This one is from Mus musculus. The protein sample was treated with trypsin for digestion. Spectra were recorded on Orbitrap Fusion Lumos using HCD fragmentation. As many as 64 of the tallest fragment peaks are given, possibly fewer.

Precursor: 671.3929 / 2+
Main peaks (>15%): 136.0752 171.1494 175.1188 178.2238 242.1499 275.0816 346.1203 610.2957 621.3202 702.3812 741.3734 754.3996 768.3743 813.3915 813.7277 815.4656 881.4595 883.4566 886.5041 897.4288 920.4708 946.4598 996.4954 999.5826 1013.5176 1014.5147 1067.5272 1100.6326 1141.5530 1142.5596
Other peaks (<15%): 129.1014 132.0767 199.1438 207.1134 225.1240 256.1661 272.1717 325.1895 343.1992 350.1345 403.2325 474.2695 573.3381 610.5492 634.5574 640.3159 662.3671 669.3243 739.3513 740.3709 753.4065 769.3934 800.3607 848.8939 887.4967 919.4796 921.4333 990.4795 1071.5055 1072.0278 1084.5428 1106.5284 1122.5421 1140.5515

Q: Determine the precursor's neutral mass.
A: The calculation (m/z − 1.00728) × 2 returns 1340.771 Da.

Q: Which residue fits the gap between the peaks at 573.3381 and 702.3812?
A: The spacing comes out at 129.0431. That corresponds to glutamate (E), residue mass 129.0426.

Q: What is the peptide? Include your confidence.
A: {"LQTLALEVAQQK": "confident"}

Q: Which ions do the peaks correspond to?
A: 403.23: y3+ | 474.27: y4+ | 573.34: y5+ | 702.38: y6+ | 815.47: y7+ | 886.50: y8+ | 999.58: y9+ | 1100.63: y10+ | 242.15: b2+ | 343.20: b3+ | 129.10: y1-H2O+ | 225.12: b2-NH3+ | 325.19: b3-H2O+

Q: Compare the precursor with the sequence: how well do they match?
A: The m/z calculates to 671.3905, so the error is +3.6 ppm.

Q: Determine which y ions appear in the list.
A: y3, y4, y5, y6, y7, y8, y9 and y10.

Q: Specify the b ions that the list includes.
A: b2 and b3.

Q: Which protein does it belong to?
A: Insulin-2 (Ins2, P01326), residues 77 to 88.